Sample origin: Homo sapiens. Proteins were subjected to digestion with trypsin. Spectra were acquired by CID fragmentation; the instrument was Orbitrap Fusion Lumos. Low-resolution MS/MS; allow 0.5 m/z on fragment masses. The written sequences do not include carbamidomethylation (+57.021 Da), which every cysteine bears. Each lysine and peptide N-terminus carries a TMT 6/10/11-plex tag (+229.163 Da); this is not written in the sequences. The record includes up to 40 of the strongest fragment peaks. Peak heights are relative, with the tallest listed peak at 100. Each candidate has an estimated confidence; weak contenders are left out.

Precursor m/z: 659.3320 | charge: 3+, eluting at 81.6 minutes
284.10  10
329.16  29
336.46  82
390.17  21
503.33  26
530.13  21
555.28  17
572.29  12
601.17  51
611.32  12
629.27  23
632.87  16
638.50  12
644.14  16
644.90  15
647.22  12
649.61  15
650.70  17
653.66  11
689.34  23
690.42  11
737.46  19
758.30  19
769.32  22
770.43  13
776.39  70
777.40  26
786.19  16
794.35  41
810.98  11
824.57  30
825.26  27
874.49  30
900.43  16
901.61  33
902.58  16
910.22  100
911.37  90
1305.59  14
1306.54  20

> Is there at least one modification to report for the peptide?
No, nothing to report.

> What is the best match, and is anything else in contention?
* CLWSPWMDVSRPGR (99%)

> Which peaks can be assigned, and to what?
329.16: y3, 336.46: y6^2, 390.17: b1, 503.33: b2, 555.28: y5-NH3, 572.29: y5, 601.17: y10^2, 644.14: y11^2 or b8-H2O^2, 689.34: b3, 690.42: b3+i, 737.46: y12^2 or b10-H2O^2, 758.30: b4-H2O, 776.39: b4, 777.40: b4+i, 794.35: y13^2, 824.57: b11^2, 900.43: y8-NH3, 901.61: b13^2, 1305.59: b8